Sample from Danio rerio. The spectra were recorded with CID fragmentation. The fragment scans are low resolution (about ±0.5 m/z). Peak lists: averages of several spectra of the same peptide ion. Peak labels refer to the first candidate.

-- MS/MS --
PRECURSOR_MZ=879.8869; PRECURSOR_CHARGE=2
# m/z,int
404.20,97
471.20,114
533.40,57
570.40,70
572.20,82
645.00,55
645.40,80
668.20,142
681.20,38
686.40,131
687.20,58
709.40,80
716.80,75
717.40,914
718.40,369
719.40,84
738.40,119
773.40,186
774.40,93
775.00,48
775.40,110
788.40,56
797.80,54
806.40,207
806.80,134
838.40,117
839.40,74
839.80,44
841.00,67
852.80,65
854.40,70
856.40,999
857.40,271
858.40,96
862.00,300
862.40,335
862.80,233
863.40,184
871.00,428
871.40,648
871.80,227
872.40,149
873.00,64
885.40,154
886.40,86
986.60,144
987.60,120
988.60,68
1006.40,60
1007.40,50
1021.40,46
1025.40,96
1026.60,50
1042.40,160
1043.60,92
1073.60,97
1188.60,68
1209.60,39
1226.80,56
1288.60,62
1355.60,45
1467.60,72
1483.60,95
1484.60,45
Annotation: y3 = 404.20 | b4 = 471.20 | y4 = 533.40 | b5 = 572.20 | y12^2 = 645.00 | b6-H2O = 668.20 | b6 = 686.40 | y13^2 = 709.40 | y6 = 717.40 | y6+i = 718.40 | b7 = 773.40 | b7+i = 774.40 | y7 = 788.40 | b15^2 = 806.40 | b8-H2O = 856.40 | parent-H2O^2 = 871.00 | y8 = 885.40 | y8+i = 886.40 | y9 = 986.60 | b10-NH3 = 1025.40 | b10-NH3+i = 1026.60 | b10 = 1042.40 | b10+i = 1043.60 | y10 = 1073.60 | b12-NH3 = 1209.60 | b12 = 1226.80 | y12 = 1288.60 | b13 = 1355.60 | b14 = 1483.60 | b14+i = 1484.60
Best match: Q[Gln->pyro-Glu]TEETNSTPAPSEQKE
Confidence: 99%
Also possible: -
Modified residues: cyclisation to pyroglutamate on Q1 | Formula: C71H111N19O33 | Share of listed intensity explained: 55% | Bond coverage: 12 of 15 | Species: Danio rerio | Residues whose order the peaks leave open: Q1-E3, P11-S12